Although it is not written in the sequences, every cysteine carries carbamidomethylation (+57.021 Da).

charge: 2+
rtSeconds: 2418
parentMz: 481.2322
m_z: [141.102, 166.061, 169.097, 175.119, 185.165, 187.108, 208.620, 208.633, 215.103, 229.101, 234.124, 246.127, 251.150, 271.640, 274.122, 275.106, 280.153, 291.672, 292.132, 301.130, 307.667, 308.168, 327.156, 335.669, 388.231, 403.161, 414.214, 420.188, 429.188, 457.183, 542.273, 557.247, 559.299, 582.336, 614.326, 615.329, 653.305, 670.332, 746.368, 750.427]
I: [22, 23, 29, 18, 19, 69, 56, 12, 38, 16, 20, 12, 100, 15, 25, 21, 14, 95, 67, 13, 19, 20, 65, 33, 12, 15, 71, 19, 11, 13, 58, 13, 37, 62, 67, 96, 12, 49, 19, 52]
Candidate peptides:
  IHYQQCL	good, 90%
Molecular formula: C42H64N12O12S; Theoretical neutral mass: 960.4487 Da; Backbone bonds with an ion: 4 of 6; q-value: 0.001; From protein: Transcobalamin-2 (Tcn2, O88968); Position in protein: 78-84; Protein's organism: Mus musculus; Termini: one end was not made by the enzyme; Order not shown by the fragments: I1-H2, C6-L7
Peak labels: {"y2": 292.132, "y3": 420.188, "b2": 251.150, "b3": 414.214, "b4": 542.273, "b4++": 271.640, "b5": 670.332, "b5++": 335.669, "y2-H2O": 274.122, "y3-NH3": 403.161, "b5-NH3": 653.305, "b5-NH3++": 327.156, "internal HYQ": 429.188, "internal HYQQ": 557.247}

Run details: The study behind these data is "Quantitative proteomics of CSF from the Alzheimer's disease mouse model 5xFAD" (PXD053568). The sample analysed here came from Mus musculus. Protein digestion was performed with trypsin. Which instrument and fragmentation? Q Exactive HF and HCD.